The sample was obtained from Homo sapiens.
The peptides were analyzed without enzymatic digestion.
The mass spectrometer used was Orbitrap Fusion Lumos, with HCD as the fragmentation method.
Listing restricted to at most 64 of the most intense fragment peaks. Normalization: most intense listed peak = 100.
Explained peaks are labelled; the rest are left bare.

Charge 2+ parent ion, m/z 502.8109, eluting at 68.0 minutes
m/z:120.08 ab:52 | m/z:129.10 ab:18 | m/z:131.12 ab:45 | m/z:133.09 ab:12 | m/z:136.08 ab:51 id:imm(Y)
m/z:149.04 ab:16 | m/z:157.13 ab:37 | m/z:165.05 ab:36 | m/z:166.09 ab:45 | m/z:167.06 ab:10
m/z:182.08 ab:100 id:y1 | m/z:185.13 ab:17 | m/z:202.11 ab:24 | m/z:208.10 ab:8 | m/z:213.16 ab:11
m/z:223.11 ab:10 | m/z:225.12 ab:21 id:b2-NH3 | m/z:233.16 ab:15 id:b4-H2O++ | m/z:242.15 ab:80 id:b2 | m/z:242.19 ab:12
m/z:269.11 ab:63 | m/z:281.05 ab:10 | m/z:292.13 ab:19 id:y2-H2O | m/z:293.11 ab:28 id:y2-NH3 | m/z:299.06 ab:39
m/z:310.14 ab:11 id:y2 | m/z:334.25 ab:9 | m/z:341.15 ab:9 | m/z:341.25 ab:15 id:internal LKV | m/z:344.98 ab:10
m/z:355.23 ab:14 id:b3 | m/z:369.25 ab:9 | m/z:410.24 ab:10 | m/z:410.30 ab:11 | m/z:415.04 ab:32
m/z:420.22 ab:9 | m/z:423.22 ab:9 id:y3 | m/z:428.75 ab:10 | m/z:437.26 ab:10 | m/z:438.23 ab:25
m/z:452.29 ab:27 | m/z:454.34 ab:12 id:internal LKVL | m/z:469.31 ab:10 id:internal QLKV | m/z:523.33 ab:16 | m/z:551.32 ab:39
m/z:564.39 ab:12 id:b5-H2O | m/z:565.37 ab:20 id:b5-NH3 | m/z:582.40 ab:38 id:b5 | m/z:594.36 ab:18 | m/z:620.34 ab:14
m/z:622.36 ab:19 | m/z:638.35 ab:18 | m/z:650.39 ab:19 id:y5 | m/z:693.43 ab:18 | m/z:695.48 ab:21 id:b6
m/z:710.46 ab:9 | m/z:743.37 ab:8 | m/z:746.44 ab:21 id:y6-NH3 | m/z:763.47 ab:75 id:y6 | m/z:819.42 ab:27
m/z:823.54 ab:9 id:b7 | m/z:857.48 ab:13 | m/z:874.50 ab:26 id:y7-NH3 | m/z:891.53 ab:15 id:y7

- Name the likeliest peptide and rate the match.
  LQLKVLQY (prob. 0.90)

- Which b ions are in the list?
  b2, b3, b5, b6 and b7.

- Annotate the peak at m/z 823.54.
  m/z 823.54 is assigned as b7, that is, the first 7 residues (LQLKVLQ), charge 1+.